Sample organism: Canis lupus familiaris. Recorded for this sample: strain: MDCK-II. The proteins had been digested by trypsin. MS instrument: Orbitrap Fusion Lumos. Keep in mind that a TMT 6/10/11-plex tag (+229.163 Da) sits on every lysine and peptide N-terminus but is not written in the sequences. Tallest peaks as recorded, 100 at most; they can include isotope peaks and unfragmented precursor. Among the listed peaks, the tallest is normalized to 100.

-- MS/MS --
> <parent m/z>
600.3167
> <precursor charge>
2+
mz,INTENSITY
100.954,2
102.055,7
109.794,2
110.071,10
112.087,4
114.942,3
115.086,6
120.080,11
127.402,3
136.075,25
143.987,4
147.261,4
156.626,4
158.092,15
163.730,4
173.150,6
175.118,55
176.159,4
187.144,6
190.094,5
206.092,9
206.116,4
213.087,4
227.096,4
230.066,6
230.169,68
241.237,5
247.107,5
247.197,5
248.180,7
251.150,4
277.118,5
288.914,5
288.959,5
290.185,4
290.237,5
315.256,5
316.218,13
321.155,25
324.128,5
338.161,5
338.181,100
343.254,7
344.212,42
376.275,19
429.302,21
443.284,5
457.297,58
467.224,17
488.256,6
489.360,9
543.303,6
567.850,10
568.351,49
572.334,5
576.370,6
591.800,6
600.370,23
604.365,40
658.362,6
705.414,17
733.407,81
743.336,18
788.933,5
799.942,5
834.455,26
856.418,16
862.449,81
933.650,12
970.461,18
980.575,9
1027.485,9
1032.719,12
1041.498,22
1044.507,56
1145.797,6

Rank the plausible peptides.
NLFEEYR (confident, 99%)

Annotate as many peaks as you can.
102.055 = E immonium; 112.087 = R-NH3 immonium; 120.080 = F immonium; 136.075 = Y immonium; 158.092 = y1-NH3; 175.118 = y1; 230.169 = intact tag; 277.118 = FE internal; 316.218 = a1; 321.155 = y2-NH3; 338.181 = y2; 344.212 = b1; 429.302 = a2; 457.297 = b2; 467.224 = y3; 576.370 = a3; 591.800 = p-NH3++; 604.365 = b3; 705.414 = a4; 733.407 = b4; 743.336 = y5; 834.455 = a5; 856.418 = y6; 862.449 = b5

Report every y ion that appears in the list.
y1, y2, y3, y5 and y6.